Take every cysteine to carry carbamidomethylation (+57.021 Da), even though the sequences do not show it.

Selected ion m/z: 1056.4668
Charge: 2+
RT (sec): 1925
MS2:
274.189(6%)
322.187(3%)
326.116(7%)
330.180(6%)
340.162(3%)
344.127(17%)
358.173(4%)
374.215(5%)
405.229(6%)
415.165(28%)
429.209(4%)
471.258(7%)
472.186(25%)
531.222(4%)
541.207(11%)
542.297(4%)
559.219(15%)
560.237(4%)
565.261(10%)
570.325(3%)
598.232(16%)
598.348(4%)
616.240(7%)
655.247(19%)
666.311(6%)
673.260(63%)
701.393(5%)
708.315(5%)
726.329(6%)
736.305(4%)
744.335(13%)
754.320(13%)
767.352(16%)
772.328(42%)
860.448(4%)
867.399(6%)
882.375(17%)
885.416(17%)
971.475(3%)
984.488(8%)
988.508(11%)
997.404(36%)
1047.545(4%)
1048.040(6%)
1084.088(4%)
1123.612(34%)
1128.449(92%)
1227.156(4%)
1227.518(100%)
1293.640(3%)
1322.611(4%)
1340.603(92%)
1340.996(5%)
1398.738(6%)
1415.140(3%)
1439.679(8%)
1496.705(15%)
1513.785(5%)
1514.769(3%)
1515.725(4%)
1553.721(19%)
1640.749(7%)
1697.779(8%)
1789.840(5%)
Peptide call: [Gln->pyro-Glu]-QTMAGSGGVIVMDDTTCMVR
Conf.: high
Alternatives: none in contention
Elemental formula: C84H142N24O31S4; Error: +1.6 ppm; Explained intensity: 81%; Bond coverage: 16 of 19; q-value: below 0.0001; Species: Myxococcus xanthus; Neutral mass: 2110.919 Da; Residues whose order the peaks leave open: Q1-M3, V19-R20
Fragment annotation:
m/z 274.189: y2
m/z 326.116: b3-18
m/z 344.127: b3
m/z 405.229: y3
m/z 415.165: b4
m/z 472.186: b5
m/z 531.222: a6
m/z 541.207: b6-18
m/z 559.219: b6
m/z 565.261: y4
m/z 598.232: b7-18
m/z 616.240: b7
m/z 655.247: b8-18
m/z 666.311: y5
m/z 673.260: b8
m/z 744.335: a9
m/z 754.320: b9-18
m/z 767.352: y6
m/z 772.328: b9
m/z 867.399: b10-18
m/z 882.375: y7
m/z 885.416: b10
m/z 984.488: b11
m/z 997.404: y8
m/z 1128.449: y9
m/z 1227.518: y10
m/z 1322.611: y11-18
m/z 1340.603: y11
m/z 1439.679: y12
m/z 1496.705: y13
m/z 1553.721: y14
m/z 1640.749: y15
m/z 1697.779: y16
Looks chimeric with: KVQELDFQPPLDIVDGAAR/2 at m/z 1056.06, with y4 374.215, y7 701.393, b7 860.448, b8 988.508, y11 1123.612, y13 1398.738

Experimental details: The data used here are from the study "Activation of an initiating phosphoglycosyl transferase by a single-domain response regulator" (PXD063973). The sample under study is from Myxococcus xanthus DK 1622. Sample conditions: strain: DK1622 background; material: cells. Protease used: trypsin. Setup: Orbitrap Exploris 480, HCD.